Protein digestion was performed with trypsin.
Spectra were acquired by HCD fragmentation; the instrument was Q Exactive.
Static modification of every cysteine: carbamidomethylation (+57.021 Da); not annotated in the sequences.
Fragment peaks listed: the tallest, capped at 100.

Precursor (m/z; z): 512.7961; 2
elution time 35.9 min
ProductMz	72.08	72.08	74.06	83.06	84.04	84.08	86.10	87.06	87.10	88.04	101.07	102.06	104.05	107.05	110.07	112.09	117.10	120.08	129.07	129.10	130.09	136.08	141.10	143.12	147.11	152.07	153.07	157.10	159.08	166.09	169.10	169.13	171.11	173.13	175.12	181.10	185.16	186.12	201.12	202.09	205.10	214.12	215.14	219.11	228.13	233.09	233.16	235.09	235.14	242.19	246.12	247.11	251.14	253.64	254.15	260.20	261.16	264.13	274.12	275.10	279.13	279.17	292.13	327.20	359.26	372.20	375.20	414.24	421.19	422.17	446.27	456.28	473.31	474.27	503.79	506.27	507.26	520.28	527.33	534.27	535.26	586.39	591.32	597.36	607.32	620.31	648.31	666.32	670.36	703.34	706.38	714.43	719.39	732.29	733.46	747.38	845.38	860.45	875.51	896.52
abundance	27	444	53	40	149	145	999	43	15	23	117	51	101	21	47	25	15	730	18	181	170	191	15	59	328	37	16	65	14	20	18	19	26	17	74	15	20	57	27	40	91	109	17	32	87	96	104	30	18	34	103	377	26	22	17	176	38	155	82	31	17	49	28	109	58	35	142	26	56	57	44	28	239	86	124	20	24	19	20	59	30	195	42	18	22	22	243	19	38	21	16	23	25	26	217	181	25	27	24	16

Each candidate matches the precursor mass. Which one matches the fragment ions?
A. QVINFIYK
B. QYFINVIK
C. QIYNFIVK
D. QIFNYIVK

Option B: QYFINVIK.

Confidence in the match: 99%
Ion assignments:
mz,ion
72.08,imm V
84.04,imm Q-NH3
84.08,imm K-NH3
86.10,imm L/I
87.06,imm N
101.07,a1
120.08,imm F
129.10,y1-H2O
130.09,y1-NH3
136.08,imm Y
147.11,y1
186.12,internal NV-CO
214.12,internal NV
228.13,internal IN
233.16,internal FI-CO
242.19,y2-H2O
260.20,y2
261.16,internal FI
264.13,a2
274.12,b2-H2O
275.10,b2-NH3
292.13,b2
327.20,internal INV
359.26,y3
375.20,internal FIN
421.19,b3-H2O
422.17,b3-NH3
456.28,y4-NH3
473.31,y4
503.79,p-H2O^2
534.27,b4-H2O
586.39,y5
648.31,b5-H2O
666.32,b5
733.46,y6
747.38,b6-H2O
896.52,y7